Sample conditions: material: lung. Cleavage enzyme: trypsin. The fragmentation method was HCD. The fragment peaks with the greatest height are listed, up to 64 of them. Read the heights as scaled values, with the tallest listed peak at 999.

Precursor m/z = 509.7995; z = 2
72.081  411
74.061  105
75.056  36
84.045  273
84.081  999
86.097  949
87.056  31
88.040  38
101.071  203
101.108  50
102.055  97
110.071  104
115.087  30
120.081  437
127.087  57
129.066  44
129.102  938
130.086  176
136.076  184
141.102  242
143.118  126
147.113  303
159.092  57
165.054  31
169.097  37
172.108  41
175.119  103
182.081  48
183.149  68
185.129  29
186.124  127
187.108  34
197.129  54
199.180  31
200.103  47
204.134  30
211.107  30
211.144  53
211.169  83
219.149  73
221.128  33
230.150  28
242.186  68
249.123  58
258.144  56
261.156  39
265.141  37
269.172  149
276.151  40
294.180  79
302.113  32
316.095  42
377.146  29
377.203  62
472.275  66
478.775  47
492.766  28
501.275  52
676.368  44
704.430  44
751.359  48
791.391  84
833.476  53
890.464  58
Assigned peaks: 147.113 (y(1) +K); 294.180 (y(2) +F); 704.430 (y(6)); 833.476 (y(7) +E); 186.124 (b(1) +[+57.0215]-K); 129.102 (y(1)-H2O); 130.086 (y(1)-NH3); 84.045 (immonium E-H2O); 84.081 (immonium K-NH3); 86.097 (immonium L/I); 101.108 (immonium K); 102.055 (immonium E); 120.081 (immonium F)
Proposed sequence: [+57.0215]-KESPLLFK - 45%
Measured neutral mass: 1017.584 Da